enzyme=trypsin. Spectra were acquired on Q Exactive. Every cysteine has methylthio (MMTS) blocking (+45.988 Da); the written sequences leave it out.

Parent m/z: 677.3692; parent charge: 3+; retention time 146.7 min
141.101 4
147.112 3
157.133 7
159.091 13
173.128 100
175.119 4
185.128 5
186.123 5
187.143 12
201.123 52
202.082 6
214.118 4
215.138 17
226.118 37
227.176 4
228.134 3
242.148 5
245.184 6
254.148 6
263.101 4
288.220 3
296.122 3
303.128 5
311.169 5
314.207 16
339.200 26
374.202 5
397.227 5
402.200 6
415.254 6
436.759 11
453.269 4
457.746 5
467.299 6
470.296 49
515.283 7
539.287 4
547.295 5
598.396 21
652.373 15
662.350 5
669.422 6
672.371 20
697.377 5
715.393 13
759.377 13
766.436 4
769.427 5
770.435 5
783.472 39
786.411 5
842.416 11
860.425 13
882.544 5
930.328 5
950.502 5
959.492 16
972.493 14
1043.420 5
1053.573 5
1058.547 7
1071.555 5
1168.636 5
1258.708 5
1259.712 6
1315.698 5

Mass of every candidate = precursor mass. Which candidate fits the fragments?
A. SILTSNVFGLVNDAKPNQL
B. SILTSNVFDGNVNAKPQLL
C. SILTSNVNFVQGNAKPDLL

Option B.

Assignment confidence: 99%
Assignments: 173.128 a2, 201.123 b2, 470.296 y4, 783.472 y7, 226.118 int. PQ, 339.200 int. PQL, 598.396 y5, 215.138 int. LT, 314.207 b3, 959.492 b9-H2O, 715.393 b7, 187.143 int. LT-CO, 245.184 y2, 669.422 y6, 467.299 int. KPQL, 415.254 b4, 202.082 int. SN, 402.200 int. TSNV, 697.377 b7-H2O, 303.128 int. TSN, 242.148 int. QL, 186.123 int. NV-CO, 1315.698 y12, 1168.636 y11, 882.544 y8, 766.436 y7-NH3, 227.176 y2-H2O, 453.269 y4-NH3, 214.118 int. NV, 263.101 int. FD